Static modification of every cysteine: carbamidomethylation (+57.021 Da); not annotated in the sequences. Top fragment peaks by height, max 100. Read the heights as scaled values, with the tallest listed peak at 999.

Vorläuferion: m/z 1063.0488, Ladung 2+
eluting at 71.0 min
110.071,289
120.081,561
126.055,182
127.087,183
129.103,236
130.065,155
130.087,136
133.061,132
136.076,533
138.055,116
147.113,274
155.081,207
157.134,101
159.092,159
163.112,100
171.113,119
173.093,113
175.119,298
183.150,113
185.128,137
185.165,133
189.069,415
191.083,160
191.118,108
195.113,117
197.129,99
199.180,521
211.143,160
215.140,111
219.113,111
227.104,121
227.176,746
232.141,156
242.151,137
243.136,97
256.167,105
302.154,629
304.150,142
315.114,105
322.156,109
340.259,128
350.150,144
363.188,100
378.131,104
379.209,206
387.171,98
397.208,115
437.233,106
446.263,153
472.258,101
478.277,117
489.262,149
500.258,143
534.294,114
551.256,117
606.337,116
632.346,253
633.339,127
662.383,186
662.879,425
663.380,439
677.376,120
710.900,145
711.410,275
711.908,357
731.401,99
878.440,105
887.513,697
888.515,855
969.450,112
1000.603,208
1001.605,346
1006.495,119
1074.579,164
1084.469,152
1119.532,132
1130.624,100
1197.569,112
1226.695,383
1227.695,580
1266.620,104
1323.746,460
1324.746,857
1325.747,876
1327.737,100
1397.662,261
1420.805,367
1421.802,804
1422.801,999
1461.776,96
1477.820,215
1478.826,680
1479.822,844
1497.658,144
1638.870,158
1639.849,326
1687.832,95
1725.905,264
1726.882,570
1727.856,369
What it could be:
* MGLVSCGPPPELPLAQVFGR | 99%
Modified residues: only the fixed ones; Elemental formula: C95H153N25O26S2; Monoisotopic mass: 2124.0860 Da; Bond coverage: 14 of 19; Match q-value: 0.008
Identified fragments: y1+ 175.119, y2+ 232.141, y3+ 379.209, y4+ 478.277, y5+ 606.337, y6+ 677.376, y8+ 887.513, y9+ 1000.603, y11+ 1226.695, y12+ 1323.746, y12++ 662.383, y13+ 1420.805, y13++ 710.900, y14+ 1477.820, b2+ 189.069, b3+ 302.154, int. CGP 315.114, int. PPPEL 534.294, F immonium 120.081, y11+ isotope 1227.695

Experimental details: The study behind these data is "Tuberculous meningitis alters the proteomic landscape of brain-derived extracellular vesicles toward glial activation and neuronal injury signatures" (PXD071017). In terms of species, the sample is from Oryctolagus cuniculus. Sample conditions: material: brain-derived extracellular vesicles. Digested with trypsin. Spectra were acquired on Orbitrap Exploris 240.